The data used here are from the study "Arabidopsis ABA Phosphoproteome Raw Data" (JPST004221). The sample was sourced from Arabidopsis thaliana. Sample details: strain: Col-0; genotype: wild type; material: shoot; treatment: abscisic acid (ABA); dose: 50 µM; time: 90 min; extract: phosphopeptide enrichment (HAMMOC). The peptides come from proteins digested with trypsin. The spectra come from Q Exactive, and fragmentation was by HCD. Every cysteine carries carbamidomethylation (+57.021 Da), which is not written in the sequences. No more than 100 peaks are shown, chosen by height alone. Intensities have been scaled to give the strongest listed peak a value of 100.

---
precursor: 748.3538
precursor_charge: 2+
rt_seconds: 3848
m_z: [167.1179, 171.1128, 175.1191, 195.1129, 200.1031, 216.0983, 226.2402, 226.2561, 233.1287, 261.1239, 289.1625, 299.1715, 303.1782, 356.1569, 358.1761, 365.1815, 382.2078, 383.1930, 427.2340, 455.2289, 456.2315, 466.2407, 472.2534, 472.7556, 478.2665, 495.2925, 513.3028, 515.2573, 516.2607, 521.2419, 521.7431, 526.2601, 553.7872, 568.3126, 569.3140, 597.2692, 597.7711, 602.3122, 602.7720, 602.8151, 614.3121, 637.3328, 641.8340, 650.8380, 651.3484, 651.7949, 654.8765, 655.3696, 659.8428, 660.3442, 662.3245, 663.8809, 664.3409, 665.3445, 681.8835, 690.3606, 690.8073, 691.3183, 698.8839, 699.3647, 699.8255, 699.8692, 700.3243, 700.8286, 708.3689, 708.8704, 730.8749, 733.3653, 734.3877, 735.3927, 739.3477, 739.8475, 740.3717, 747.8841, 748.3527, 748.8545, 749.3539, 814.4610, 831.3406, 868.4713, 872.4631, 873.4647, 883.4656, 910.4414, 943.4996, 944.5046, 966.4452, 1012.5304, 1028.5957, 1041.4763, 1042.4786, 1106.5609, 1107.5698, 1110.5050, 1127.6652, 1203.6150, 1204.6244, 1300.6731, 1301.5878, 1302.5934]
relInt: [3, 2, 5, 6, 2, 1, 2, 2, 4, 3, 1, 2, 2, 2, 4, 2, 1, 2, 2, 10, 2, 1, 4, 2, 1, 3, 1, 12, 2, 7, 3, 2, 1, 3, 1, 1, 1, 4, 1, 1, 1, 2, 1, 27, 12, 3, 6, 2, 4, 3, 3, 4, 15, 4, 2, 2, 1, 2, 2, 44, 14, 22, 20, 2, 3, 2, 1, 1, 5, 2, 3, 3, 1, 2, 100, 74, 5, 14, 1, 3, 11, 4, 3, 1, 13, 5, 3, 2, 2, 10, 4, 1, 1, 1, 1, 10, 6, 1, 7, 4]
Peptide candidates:
  AVSQS(ph)APLFPENR: 0.98
Modified residues: phosphorylation on S5; Precursor error: +4.2 ppm; Backbone bonds with an ion: 8 of 12
Ions assigned: [(175.1191, "y1"), (289.1625, "y2"), (515.2573, "y4"), (662.3245, "y5"), (872.4631, "y7"), (943.4996, "y8"), (472.2534, "y8^2+"), (1110.5050, "y9"), (171.1128, "b2"), (1012.5304, "y9-98"), (614.3121, "y11-98^2+"), (455.2289, "b5-98"), (526.2601, "b6-98"), (883.4656, "b9-98"), (699.3647, "prec-98^2+"), (739.3477, "prec-18^2+"), (748.3527, "prec^2+"), (456.2315, "b5-98 M+1"), (472.7556, "y8^2+ M+1"), (516.2607, "y4 M+1"), (699.8692, "prec-98^2+ M+1"), (739.8475, "prec-18^2+ M+1"), (748.8545, "prec^2+ M+1"), (749.3539, "prec^2+ M+2"), (873.4647, "y7 M+1"), (944.5046, "y8 M+1")]